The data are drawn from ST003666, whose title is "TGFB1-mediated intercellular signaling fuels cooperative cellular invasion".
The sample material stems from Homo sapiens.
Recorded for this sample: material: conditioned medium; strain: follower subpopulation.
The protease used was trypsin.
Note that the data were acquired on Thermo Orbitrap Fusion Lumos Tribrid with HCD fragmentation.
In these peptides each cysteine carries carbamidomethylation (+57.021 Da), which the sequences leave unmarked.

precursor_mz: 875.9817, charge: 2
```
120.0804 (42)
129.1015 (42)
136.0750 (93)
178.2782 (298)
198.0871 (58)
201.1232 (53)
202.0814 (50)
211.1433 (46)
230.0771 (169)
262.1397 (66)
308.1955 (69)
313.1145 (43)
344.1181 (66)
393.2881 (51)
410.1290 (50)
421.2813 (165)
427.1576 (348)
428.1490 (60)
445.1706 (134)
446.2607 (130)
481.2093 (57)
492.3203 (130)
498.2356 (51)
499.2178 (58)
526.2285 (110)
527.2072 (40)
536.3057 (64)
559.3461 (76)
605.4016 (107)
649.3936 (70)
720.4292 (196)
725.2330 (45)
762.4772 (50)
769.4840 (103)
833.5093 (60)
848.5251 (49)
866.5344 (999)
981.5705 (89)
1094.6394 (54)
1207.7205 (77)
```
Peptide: NDNTVLLDPPLIALDK, 99%
Modified residues: none | Molecular formula: C78H131N19O26 | Calculated monoisotopic mass: 1749.9513 Da | Mass error: -1.4 ppm | Cleavages seen: 11 of 15 | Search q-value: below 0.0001 | From protein: Calsyntenin-1 (CLSTN1, O94985) | Residues: 49-64 | Termini: one end was not made by the enzyme
Fragment assignments:
y1-H2O	129.1015
internal TV	201.1232
a2	202.0814
internal PL	211.1433
b2	230.0771
y2	262.1397
internal PPL	308.1955
b3	344.1181
internal PPLI	421.2813
b4-H2O	427.1576
b4-NH3	428.1490
b4	445.1706
y4	446.2607
internal PPLIA	492.3203
b5-H2O	526.2285
b5-NH3	527.2072
y5	559.3461
internal PPLIAL	605.4016
y7	769.4840
y8-H2O	848.5251
y8	866.5344
y9	981.5705
y10	1094.6394
y11	1207.7205